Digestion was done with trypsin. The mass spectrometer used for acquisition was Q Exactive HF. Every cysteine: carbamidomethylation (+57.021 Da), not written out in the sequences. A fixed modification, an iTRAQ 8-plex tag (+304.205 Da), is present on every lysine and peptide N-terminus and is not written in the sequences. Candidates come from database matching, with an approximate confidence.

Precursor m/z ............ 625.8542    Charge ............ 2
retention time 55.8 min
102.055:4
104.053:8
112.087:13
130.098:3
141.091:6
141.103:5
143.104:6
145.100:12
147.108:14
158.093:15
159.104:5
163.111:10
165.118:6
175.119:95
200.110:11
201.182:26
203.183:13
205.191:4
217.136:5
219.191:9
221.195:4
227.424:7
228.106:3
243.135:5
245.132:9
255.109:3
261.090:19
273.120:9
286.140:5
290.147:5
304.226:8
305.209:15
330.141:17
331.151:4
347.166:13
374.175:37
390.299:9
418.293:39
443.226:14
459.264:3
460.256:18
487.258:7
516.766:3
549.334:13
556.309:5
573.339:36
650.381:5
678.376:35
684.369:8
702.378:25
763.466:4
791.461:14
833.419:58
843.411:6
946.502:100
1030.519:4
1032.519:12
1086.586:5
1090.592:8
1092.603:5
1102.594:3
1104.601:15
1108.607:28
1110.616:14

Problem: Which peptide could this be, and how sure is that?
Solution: {"IMELLGDR": "firm"}

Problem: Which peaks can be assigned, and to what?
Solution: 175.12 is y1+ +R; 290.15 is y2+ +D; 347.17 is y3+ +G; 460.26 is y4+ +L; 573.34 is y5+ +L; 702.38 is y6+ +E; 833.42 is y7+ +M; 418.29 is b1+ +I; 549.33 is b2+ +M; 678.38 is b3+ +E; 791.46 is b4+ +L; 158.09 is y1-NH3+; 273.12 is y2-NH3+; 330.14 is y3-NH3+; 443.23 is y4-NH3+; 556.31 is y5-NH3+; 684.37 is y6-H2O+; 390.30 is a1+; 650.38 is a3+; 763.47 is a4+; 243.14 is internal EL; 261.09 is internal ME; 286.14 is internal LGD; 374.18 is internal MEL; 487.26 is internal MELL; 102.06 is imm(E); 104.05 is imm(M); 112.09 is imm(R-NH3)

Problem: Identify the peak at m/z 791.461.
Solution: That peak, m/z 791.461, is b4+: the first 4 residues (IMEL), charge 1+.

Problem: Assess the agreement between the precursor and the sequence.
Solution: Theoretical m/z = 625.8576, thus error = -5.5 ppm.